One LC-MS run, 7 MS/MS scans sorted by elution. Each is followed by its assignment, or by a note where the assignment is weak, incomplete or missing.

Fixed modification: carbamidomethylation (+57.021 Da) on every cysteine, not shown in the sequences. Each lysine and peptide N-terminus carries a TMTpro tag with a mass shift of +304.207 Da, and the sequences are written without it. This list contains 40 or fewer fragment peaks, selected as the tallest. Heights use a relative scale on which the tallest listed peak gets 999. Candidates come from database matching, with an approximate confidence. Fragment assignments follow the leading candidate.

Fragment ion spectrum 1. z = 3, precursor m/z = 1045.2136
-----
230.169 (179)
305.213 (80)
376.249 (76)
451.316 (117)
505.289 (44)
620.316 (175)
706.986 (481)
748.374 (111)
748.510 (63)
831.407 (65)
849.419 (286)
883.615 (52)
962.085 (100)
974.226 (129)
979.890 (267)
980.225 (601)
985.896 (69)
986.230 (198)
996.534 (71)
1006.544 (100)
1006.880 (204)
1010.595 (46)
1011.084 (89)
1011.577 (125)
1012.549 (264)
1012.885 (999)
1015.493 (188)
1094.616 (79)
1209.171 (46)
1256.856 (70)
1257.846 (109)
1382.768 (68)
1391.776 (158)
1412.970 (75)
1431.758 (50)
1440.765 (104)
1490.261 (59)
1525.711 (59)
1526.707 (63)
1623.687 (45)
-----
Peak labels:
305.213 intact tag
376.249 b1
451.316 y1
505.289 b2
620.316 b3
706.986 y4(2+)
748.374 b5
748.510 y5-H3PO4(2+)
831.407 b6-H2O
849.419 b6
883.615 y2
962.085 y9-H3PO4(2+)
1011.084 y9(2+)
1011.577 y9(2+) iso1
1012.549 precursor-H3PO4(3+)
1015.493 b8-H3PO4
1412.970 y4
1623.687 b13-H3PO4
Possible sequences:
1. AEDGATPS(+79.97)PSNET(+79.97)PKKK, 95%
2. AEDGATPS(+79.97)PS(+79.97)NETPKKK, 5%
The doubt is over which residue is modified.
Residues whose order the peaks leave open: G4-A5, P7-S8, P9-T13, P14-K15

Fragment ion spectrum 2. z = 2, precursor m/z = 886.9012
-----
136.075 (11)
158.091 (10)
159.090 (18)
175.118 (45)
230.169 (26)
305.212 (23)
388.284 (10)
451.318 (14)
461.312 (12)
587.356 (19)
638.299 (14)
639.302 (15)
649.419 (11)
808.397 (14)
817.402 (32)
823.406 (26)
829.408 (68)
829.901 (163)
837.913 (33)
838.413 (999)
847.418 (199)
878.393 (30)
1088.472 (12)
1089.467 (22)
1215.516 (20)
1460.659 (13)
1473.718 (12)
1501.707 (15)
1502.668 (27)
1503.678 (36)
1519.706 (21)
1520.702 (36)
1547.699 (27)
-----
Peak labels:
136.075 imm. Y
158.091 y1-NH3
159.090 imm. W
175.118 y1
305.212 intact tag
461.312 b1
587.356 b3-H3PO4
638.299 y4
837.913 precursor-H3PO4(2+)
878.393 precursor-NH3(2+)
1088.472 y8
Possible sequences:
1. RGS(+79.97)FSSENYWR, 85%
Residues whose order the peaks leave open: G2-S3, F4-E7, N8-W10

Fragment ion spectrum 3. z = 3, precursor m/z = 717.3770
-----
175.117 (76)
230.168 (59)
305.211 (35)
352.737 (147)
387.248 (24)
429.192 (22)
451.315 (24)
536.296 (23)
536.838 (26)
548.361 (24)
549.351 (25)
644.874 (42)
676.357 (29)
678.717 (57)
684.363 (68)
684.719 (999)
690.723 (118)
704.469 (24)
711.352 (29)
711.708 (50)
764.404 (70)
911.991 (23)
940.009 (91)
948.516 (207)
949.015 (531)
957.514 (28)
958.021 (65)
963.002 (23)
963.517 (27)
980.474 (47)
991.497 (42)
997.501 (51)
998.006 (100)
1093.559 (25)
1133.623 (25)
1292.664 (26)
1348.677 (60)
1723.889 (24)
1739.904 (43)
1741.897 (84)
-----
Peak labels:
175.117 y1
305.211 intact tag
352.737 y3(2+)
387.248 y4-H3PO4(2+)
536.296 b3
536.838 y7-H3PO4(2+)
644.874 y9-H3PO4(2+)
684.719 precursor-H3PO4(3+)
704.469 y3
711.708 precursor-NH3(3+)
764.404 b5
980.474 b7
1093.559 b8
1348.677 b11-H3PO4
Possible sequences:
1. SGSLDSELSVS(+79.97)PKR, 95%
Residues whose order the peaks leave open: S1-S3, L4-D5, S6-E7, S9-S11, P12-K13

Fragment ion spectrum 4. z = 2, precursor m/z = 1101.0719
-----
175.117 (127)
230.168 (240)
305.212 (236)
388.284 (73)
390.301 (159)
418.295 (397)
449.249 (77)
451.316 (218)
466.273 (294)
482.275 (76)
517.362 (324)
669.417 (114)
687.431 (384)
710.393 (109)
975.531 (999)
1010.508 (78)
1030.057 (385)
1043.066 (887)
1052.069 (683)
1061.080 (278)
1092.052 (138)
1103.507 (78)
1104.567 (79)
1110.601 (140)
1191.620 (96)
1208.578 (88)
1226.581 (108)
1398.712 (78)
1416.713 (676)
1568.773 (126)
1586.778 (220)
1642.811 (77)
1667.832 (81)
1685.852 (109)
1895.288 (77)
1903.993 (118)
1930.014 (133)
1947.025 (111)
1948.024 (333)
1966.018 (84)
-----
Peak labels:
175.117 y1
305.212 intact tag
390.301 a1
418.295 b1
449.249 y4-NH3
466.273 y4
517.362 b2
687.431 b4-H3PO4
710.393 y6
975.531 y9
1010.508 b6
1052.069 precursor-H3PO4(2+)
1092.052 precursor-H2O(2+)
1104.567 y10
1208.578 b8-H2O
1226.581 b8
1398.712 y13-H2O
1416.713 y13
1586.778 y15-H3PO4
1685.852 y16-H3PO4
Possible sequences:
1. LVTS(+79.97)PQSEPPAPFPPPR, 90%
Residues whose order the peaks leave open: T3-S4, P5-Q6, P9-A11, P12-F13

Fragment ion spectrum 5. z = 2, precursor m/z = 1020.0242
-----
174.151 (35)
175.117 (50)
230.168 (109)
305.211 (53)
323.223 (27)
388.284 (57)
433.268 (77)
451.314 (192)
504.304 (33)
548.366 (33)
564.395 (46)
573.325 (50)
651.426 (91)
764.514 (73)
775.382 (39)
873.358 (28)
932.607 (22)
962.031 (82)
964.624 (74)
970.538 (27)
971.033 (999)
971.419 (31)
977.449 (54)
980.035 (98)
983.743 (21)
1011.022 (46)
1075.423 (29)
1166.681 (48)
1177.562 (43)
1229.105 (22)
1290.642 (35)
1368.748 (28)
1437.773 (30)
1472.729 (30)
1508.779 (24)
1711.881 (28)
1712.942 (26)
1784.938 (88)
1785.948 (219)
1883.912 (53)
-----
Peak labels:
305.211 intact tag
433.268 b1
451.314 y1
504.304 b2
564.395 y2
573.325 b3-H3PO4
651.426 y3
764.514 y4
775.382 b5-H3PO4
873.358 b5
964.624 y6
971.033 precursor-H3PO4(2+)
1011.022 precursor-H2O(2+)
1075.423 b7
1166.681 y8
1177.562 b9-H3PO4
1290.642 b10-H3PO4
1368.748 y10
Possible sequences:
1. QAS(+79.97)SDSDSILSLK, 95%
Residues whose order the peaks leave open: S4-D5, S6-D7, S8-I9

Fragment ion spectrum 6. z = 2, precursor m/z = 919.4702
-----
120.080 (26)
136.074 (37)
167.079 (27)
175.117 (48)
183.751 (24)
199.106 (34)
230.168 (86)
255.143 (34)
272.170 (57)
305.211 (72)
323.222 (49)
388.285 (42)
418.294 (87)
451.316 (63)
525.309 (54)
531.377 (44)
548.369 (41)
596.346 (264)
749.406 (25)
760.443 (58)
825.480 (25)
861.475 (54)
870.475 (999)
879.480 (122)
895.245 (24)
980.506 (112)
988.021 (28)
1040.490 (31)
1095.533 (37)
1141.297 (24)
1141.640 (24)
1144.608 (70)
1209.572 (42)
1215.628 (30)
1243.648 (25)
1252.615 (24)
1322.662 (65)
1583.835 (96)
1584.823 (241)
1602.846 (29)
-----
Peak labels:
175.117 y1
255.143 y2-NH3
272.170 y2
305.211 intact tag
418.294 b1
525.309 y5
531.377 b2
596.346 y6
760.443 b4
870.475 precursor-H3PO4(2+)
980.506 y10-H3PO4
1095.533 y11-H3PO4
1144.608 b8-H3PO4
1209.572 y12-H3PO4
1322.662 y13-H3PO4
Possible sequences:
1. ILNDLS(+79.97)SDAPGVPR, 55%
2. ILNDLSS(+79.97)DAPGVPR, 40%
The doubt is over which residue is modified.

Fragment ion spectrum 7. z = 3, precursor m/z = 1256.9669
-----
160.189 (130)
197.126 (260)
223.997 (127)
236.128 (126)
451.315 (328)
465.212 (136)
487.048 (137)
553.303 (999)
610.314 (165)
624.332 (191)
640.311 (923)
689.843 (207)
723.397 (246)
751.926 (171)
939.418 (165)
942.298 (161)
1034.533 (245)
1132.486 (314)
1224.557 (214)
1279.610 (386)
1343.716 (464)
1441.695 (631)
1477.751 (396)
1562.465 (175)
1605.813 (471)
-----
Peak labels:
197.126 int PV
553.303 y5
610.314 int PVVAEN
624.332 b3
1034.533 y10-H3PO4
1132.486 y10
1279.610 b9
1343.716 y13-H3PO4
1441.695 y13
1477.751 b11
1605.813 b12
Possible sequences:
1. ATM(+15.99)AQNENVVVQPVVAENIPVIPLSDS(+79.97)PPPSR, 50%
2. ATM(+15.99)AQNENVVVQPVVAENIPVIPLS(+79.97)DSPPPSR, 10%
The doubt is over which residue is modified.

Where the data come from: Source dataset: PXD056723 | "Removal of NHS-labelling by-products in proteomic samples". The study's record names Homo sapiens and Bos taurus. The study develops a post-labelling treatment to reverse over-labelling of serine, threonine and tyrosine residues by NHS-ester isobaric (TMT) reagents, aiming to improve identification and quantitation. A BSA/casein digest was treated with methanol, ammonium hydroxide, hydroxylamine or methylamine, and TMTpro-labelled Expi293 human cell peptides were quenched with Tris, hydroxylamine or methylamine, then pooled and phospho-enriched to test compatibility with phosphopeptides. Conditions of this sample: strain: Expi293; material: cell line tryptic peptides; treatment: pooled quench conditions; extract: phosphopeptide enriched (Zr IMAC); pooled channels: Tris, hydroxylamine, methylamine quench. The protease used was trypsin. For these measurements the instrument was Orbitrap Ascend and fragmentation was done by HCD.